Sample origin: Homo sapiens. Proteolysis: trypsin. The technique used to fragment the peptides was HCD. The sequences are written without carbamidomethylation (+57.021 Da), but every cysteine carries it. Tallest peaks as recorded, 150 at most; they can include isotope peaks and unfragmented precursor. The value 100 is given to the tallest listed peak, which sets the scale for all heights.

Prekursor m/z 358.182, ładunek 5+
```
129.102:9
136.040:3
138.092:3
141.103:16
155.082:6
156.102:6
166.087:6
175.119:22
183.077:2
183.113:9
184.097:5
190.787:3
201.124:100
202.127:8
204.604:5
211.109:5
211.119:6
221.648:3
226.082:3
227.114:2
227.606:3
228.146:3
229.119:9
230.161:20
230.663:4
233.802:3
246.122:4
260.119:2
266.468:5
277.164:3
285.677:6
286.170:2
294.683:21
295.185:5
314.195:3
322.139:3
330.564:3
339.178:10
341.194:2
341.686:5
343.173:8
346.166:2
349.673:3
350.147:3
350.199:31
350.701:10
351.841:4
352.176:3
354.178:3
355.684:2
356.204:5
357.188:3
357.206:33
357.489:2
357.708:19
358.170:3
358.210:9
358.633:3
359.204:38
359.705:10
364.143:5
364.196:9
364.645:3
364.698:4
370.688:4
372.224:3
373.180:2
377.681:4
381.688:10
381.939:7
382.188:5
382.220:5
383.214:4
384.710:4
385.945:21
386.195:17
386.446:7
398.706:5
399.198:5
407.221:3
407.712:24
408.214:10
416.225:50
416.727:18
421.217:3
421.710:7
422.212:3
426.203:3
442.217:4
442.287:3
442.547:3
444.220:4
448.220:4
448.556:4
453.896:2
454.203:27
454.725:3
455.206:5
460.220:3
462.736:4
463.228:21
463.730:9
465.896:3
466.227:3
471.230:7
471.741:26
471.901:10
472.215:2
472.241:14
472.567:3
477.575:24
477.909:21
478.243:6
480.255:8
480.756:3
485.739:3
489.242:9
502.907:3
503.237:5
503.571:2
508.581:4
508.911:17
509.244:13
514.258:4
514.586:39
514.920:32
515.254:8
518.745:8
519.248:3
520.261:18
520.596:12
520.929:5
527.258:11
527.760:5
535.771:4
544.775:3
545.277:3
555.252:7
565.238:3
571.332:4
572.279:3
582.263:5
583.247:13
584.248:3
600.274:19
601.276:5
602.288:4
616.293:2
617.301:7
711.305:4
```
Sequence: DLQARDEQNEEKRR
Estimated probability: 0.99
Formula: C70H119N27O28
Calculated monoisotopic mass: 1785.8718 Da
Intensity explained: 43%
From protein: Myosin-11 (MYH11, P35749)
Explained peaks: {"175.119": "y1", "230.161": "y3(2+)", "294.683": "y4(2+)", "416.225": "y6(2+)", "480.255": "y7(2+)", "544.775": "y8(2+)", "602.288": "y9(2+)", "453.896": "y10(3+)", "477.575": "y11(3+)", "520.261": "y12(3+)", "229.119": "b2", "600.274": "b10(2+)", "314.195": "y2-NH3", "442.287": "y3-NH3", "221.648": "y3-NH3(2+)", "571.332": "y4-NH3", "285.677": "y4-H2O(2+)", "286.170": "y4-NH3(2+)", "350.199": "y5-H2O(2+)", "407.221": "y6-H2O(2+)", "407.712": "y6-NH3(2+)", "471.741": "y7-NH3(2+)", "535.771": "y8-H2O(2+)", "211.109": "b2-H2O", "201.124": "a2", "228.146": "internal-AR", "343.173": "internal-ARD", "356.204": "internal-QAR", "471.230": "internal-QARD", "472.215": "internal-ARDE", "202.127": "a2 isotope", "230.663": "y3(2+) isotope", "295.185": "y4(2+) isotope", "350.701": "y5-H2O(2+) isotope", "408.214": "y6-NH3(2+) isotope", "416.727": "y6(2+) isotope", "472.241": "y7-NH3(2+) isotope", "477.909": "y11(3+) isotope", "478.243": "y11(3+) 2nd isotope", "480.756": "y7(2+) isotope", "520.596": "y12(3+) isotope", "520.929": "y12(3+) 2nd isotope", "545.277": "y8(2+) isotope"}